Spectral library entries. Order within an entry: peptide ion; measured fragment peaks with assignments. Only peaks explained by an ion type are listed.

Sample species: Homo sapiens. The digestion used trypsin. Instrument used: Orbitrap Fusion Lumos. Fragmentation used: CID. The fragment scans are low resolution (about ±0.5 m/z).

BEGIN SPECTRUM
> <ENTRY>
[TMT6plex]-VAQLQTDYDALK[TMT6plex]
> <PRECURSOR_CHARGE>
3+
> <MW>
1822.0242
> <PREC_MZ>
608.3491
# mass, RA, annotation
329.33, 22, b1
376.35, 891, y1
377.31, 38, y1 13C
400.38, 17, b2
419.83, 29, y5++
435.86, 51, b6++
484.39, 59, b7-H2O++
489.45, 410, y2
490.35, 22, y2 13C
493.37, 95, b7++
528.18, 101, y7++
542.55, 24, y3-H2O
560.53, 165, y3
566.01, 65, b8-H2O++
574.89, 242, b8++
592.07, 66, y8++
623.35, 108, b9-H2O++
632.41, 213, b9++
641.48, 63, b4
657.50, 21, y4-H2O
658.87, 96, b10-H2O++
667.97, 1000, b10++
675.50, 174, y4
715.64, 116, b11-H2O++
724.54, 956, b11++
769.57, 139, b5
838.52, 39, y5
870.55, 44, b6
985.63, 112, b7
1054.66, 24, y7
1334.73, 31, b10
END SPECTRUM
Probability correct: 99%

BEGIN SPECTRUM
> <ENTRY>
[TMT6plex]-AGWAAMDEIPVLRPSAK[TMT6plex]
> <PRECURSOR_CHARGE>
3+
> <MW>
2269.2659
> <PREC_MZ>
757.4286
# mass, RA, annotation
301.19, 55, b1
358.25, 54, b2
376.27, 126, y1
544.38, 147, b3
545.34, 54, b3 13C
549.09, 276, y8++
605.70, 1000, y9++
615.42, 109, b4
631.48, 320, y4
632.47, 130, y4 13C
670.29, 881, y10++
686.47, 136, b5
687.49, 72, b5 13C
793.44, 101, y12++
820.84, 214, b13++
828.50, 62, y13++
863.97, 80, y14++
932.51, 313, b7
933.53, 236, b7 13C
1061.56, 334, b8
1062.56, 256, b8 13C
1096.79, 162, y8
1174.66, 100, b9
END SPECTRUM
Probability correct: 99%

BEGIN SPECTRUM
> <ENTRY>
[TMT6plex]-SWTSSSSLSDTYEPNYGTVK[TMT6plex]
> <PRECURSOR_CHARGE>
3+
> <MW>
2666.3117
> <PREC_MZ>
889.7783
# mass, RA, annotation
376.34, 328, y1
377.31, 54, y1 13C
475.35, 141, y2 or a2
504.57, 878, y7++
533.46, 48, b8++
569.11, 130, y8++
604.40, 73, b3
615.44, 72, y4-H2O
633.49, 337, y4
676.11, 197, b11-H2O++
685.13, 393, b11++
691.48, 68, b4
766.65, 156, b12++
796.46, 133, y5
797.53, 45, y5 13C
802.21, 57, y12++
821.89, 117, b13-H2O++
830.87, 146, b13++
865.44, 69, b6
952.54, 52, b7
1007.66, 1000, y7
1008.65, 672, y7 13C
1018.39, 491, b16++
1065.64, 222, b8
1066.61, 127, b8 13C
1136.73, 324, y8
1137.93, 862, b19-H2O++
1152.69, 67, b9
1153.63, 44, b9 13C
1267.69, 79, b10
1268.71, 52, b10 13C
1299.81, 57, y9
1300.74, 50, y9 13C
1368.72, 85, b11
1531.77, 93, b12
1660.81, 303, b13
END SPECTRUM
Probability correct: 99%

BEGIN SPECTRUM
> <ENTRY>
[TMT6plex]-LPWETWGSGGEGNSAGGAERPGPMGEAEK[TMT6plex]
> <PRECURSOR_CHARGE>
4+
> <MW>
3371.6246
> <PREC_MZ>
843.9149
# mass, RA, annotation
343.30, 86, b1
505.38, 87, y2
572.97, 655, y9++
576.34, 112, y3
626.45, 75, b3
651.11, 452, y10++ or b10++
711.01, 92, y20+++
715.55, 315, y11++ or b11++
729.96, 126, y21+++
751.17, 113, y12++
755.52, 169, b4
756.54, 69, b4 13C
758.96, 118, y22+++
762.50, 99, y5
778.06, 131, y23+++
779.68, 346, y13++
808.20, 1000, y14++
856.53, 158, b5
857.48, 86, b5 13C
887.23, 238, y16++
908.82, 76, b16++
944.20, 153, y17++
963.75, 105, b18-H2O++ or y18-H2O++
972.82, 651, y18++ or b18++
1036.88, 86, y19++ or b19++
1042.64, 271, b6
1043.66, 146, b6 13C
1065.83, 167, y20++
1094.30, 144, y21++
1099.65, 118, b7
1100.58, 85, b7 13C
1115.03, 267, b20++
1137.65, 66, y22++
1144.62, 163, y9
1145.67, 112, y9 13C
1166.02, 81, y23++
1186.73, 101, b8
1187.70, 72, b8 13C
END SPECTRUM
Probability correct: 99%

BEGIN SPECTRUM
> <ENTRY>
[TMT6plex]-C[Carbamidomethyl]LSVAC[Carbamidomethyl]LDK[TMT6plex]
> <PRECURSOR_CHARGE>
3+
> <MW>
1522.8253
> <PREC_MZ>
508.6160
# mass, RA, annotation
302.75, 101, y3++
345.19, 48, b4++
376.28, 282, y1
380.77, 316, b5++
382.76, 276, y4++
418.34, 168, y5++
460.81, 441, b6++
491.34, 1000, y2
517.27, 226, b7++
574.81, 157, b8++
590.26, 55, b3
604.36, 289, y3
689.44, 187, b4
760.42, 234, b5
761.38, 37, b5 13C
764.32, 94, y4
920.55, 154, b6
END SPECTRUM
Probability correct: 99%

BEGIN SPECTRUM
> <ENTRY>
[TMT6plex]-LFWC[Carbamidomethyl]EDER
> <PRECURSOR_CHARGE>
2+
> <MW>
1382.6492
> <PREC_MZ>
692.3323
# mass, RA, annotation
286.20, 23, y2-H2O
304.17, 424, y2
343.26, 51, b1
419.28, 32, y3
490.44, 54, b2
491.41, 13, b2 13C
648.50, 16, a3
676.50, 165, b3
677.55, 14, b3 13C
683.56, 38, p-H2O++
708.34, 21, y5
836.49, 43, b4
894.41, 50, y6
965.55, 81, b5
1041.52, 119, y7
1080.57, 1000, b6
1081.61, 49, b6 13C
1209.57, 82, b7
END SPECTRUM
Probability correct: 99%